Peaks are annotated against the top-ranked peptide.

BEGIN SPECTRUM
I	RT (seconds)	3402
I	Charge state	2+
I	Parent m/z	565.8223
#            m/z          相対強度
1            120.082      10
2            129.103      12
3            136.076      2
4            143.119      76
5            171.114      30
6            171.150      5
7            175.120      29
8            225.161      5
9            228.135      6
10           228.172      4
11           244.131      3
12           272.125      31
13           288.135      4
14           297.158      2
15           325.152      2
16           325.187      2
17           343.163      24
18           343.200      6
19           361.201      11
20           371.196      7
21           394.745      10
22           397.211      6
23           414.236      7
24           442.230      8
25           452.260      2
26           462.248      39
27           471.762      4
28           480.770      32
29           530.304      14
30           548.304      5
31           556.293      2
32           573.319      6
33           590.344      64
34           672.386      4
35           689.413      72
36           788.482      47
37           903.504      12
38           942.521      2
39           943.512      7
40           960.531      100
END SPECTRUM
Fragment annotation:
y1 +R 175.12
y2 +W 361.20
y3 +T 462.25
y4 +K 590.34
y5 +V 689.41
y6 +V 788.48
y6++ 394.75
y7 +D 903.50
y7++ 452.26
y8 +G 960.53
y8++ 480.77
y9++ +V 530.30
b2 +AV 171.11
b3 +G 228.14
b4 +D 343.16
b5 +V 442.23
y4-NH3 573.32
y5-NH3 672.39
y8-H2O 942.52
y8-NH3 943.51
y8-H2O++ 471.76
b4-H2O 325.15
a2 143.12
a5 414.24
VK internal 228.17
VGD internal 272.13
TW internal 288.14
VGDV internal 371.20
Matches:
1) AVGDVVKTWR, probability 99%
Chemical formula: C51H83N15O14; Theoretical neutral mass: 1129.6244 Da; Precursor mass error: +5.0 ppm; Matched intensity: 92%; Backbone bonds with an ion: 9 of 9; Source protein: Fermitin family homolog 3 (FERMT3, Q86UX7); Neutral mass: 1129.630 Da; Residues the ladder does not order: none

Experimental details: Organism of origin: Homo sapiens. How were the ions fragmented? By HCD.